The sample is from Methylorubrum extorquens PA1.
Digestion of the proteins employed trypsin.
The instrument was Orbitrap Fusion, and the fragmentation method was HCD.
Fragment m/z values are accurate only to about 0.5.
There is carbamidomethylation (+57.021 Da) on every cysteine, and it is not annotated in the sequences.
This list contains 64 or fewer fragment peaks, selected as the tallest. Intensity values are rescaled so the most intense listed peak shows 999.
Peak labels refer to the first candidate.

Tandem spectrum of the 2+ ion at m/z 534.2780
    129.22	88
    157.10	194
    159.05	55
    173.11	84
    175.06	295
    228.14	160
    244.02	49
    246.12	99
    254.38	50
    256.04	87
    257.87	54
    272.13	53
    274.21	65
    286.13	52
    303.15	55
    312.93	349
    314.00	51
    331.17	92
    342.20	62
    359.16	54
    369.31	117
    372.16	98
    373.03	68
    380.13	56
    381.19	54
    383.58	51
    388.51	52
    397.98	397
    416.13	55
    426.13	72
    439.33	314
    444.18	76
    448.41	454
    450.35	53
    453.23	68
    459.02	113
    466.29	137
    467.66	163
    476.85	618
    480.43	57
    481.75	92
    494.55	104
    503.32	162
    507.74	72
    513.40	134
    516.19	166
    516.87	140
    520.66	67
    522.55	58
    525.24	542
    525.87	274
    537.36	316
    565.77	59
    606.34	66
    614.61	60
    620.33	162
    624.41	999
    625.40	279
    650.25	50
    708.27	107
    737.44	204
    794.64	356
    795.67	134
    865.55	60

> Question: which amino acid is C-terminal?
R (arginine).

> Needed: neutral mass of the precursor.
Using (m/z − 1.00728) × 2, the mass is 1066.541 Da.

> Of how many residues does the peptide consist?
It contains 10 residues.

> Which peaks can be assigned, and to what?
y1-18 at 157.10, b2 at 173.11, y1 at 175.06, a3 at 246.12, b3-18 at 256.04, b3 at 274.21, y2-17 at 286.13, y5(2+) at 312.93, b4 at 331.17, y6(2+) at 369.31, y7(2+) at 397.98, b5-18 at 426.13, b5 at 444.18, y8(2+) at 448.41, y3 at 466.29, y9(2+) at 476.85, parent-18(2+) at 525.24, y4 at 537.36, y5-18 at 606.34, y5 at 624.41, y5 iso1 at 625.40, y6 at 737.44, y7 at 794.64, y7 iso1 at 795.67, a9 at 865.55

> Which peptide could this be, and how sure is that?
DGTGLSAYKR, confident, 99%